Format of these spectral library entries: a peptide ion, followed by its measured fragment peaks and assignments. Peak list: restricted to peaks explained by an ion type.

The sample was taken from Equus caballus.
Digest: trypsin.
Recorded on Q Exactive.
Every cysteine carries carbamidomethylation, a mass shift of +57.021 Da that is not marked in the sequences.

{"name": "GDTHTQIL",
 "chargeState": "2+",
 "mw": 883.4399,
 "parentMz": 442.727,
 "peak_list": [[132.102, 100, "y1"], [640.267, 71, "b6"], [622.255, 50, "b6-H2O"], [110.071, 44, "immonium H"], [239.113, 40, "internal-TH"], [494.198, 31, "b5-H2O"], [512.209, 29, "b5"], [411.160, 25, "b4"], [383.166, 22, "a4"], [753.350, 16, "b7"], [101.071, 15, "immonium Q"], [245.185, 9, "y2"], [145.060, 8, "a2"], [173.055, 8, "b2"], [736.331, 6, "b7-NH3"], [725.352, 6, "a7"], [311.630, 6, "b6-H2O 2+"]]}
Assignment confidence: almost certain, 98%

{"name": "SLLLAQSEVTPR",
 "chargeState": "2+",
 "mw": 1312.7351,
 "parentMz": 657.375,
 "peak_list": [[887.456, 100, "y8"], [314.207, 74, "b3"], [688.362, 61, "y6"], [201.123, 54, "b2"], [816.418, 48, "y7"], [373.217, 34, "y3"], [272.171, 28, "y2"], [173.128, 25, "a2"], [1000.536, 17, "y9"]]}
Assignment confidence: almost certain, 99%

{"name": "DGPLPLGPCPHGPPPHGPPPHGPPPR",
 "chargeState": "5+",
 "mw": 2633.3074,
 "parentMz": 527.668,
 "peak_list": [[270.108, 100, "b3"], [681.668, 69, "y20 3+ 13C"], [110.071, 66, "immonium H"], [523.297, 53, "y5"], [681.333, 41, "y20 3+"], [476.260, 35, "y9 2+"], [854.459, 32, "y8"], [466.276, 30, "y4"], [757.409, 30, "y7"], [670.351, 28, "y13 2+"], [252.097, 28, "b3-H2O"], [1008.535, 27, "y10"], [951.513, 25, "y9"], [427.733, 25, "y8 2+"], [133.043, 21, "immonium C(cam)"], [864.443, 20, "y17 2+"], [718.881, 17, "y14 2+"], [504.773, 16, "y10 2+"], [660.356, 16, "y6"], [268.164, 15, "internal-GPL"], [369.223, 15, "y3"], [315.111, 15, "internal-GPC"], [486.245, 13, "internal-PHGPP"], [576.632, 13, "y17 3+"], [662.325, 12, "y19 3+"], [719.027, 12, "y21 3+"], [252.133, 11, "internal-GPP"], [573.299, 11, "y11 2+"]]}
Assignment confidence: almost certain, 99%

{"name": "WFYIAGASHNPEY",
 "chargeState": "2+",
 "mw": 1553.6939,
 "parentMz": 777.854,
 "peak_list": [[306.159, 100, "a2"], [334.154, 95, "b2"], [159.091, 46, "immonium W"], [497.217, 33, "b3"], [136.075, 30, "immonium Y"], [945.402, 29, "y9"], [110.071, 18, "immonium H"], [249.159, 14, "internal-YI-CO"], [1221.545, 14, "y11"], [227.102, 12, "internal-PE"], [252.108, 12, "internal-HN"], [874.365, 11, "y8"], [120.080, 11, "immonium F"], [408.173, 7, "y3"], [353.155, 6, "internal-GASH"], [339.139, 6, "internal-SHN"], [1058.482, 5, "y10"], [522.215, 5, "y4"], [277.153, 4, "internal-YI"], [1147.523, 4, "b10"], [681.330, 4, "b5"], [225.097, 4, "internal-SH"], [293.113, 4, "y2-H2O"], [410.176, 4, "internal-ASHN"]]}
Assignment confidence: almost certain, 99%